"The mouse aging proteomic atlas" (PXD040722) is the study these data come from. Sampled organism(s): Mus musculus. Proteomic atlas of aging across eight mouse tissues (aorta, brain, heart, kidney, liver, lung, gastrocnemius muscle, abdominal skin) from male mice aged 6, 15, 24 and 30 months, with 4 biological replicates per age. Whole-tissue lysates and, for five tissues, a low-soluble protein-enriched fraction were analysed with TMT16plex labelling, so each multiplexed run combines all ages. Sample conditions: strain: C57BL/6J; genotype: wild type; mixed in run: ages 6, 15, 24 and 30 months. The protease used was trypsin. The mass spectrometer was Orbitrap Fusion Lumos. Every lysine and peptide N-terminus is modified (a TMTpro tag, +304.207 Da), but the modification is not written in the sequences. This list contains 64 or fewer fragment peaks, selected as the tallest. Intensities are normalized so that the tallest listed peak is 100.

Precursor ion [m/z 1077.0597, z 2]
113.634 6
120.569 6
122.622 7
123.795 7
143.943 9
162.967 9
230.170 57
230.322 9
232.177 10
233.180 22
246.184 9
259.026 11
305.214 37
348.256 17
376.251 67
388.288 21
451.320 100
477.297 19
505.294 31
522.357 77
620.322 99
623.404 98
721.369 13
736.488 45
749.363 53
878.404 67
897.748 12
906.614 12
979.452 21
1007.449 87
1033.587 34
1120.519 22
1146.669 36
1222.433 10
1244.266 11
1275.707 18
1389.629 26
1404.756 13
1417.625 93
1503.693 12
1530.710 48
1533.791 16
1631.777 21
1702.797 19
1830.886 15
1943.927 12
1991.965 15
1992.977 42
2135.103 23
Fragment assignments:
  451.32 y1 +K
  522.36 y2 +A
  623.40 y3 +T
  736.49 y4 +L
  1033.59 y7 +N(-nh3)AE
  1146.67 y8 +I
  1275.71 y9 +E
  1404.76 y10 +E
  1533.79 y11 +E
  376.25 b1 +A
  505.29 b2 +E
  620.32 b3 +D
  749.36 b4 +E
  878.40 b5 +E
  1007.45 b6 +E
  1417.63 b10
  1530.71 b11 +L
  1702.80 b13 +TA
  348.26 a1
  477.30 a2
  721.37 a4
  979.45 a6
  1389.63 a10
  305.21 intact tag
First choice: AEDEEEIN(-nh3)AELTAK (confidence 0.70)
Observed mass: 2152.105 Da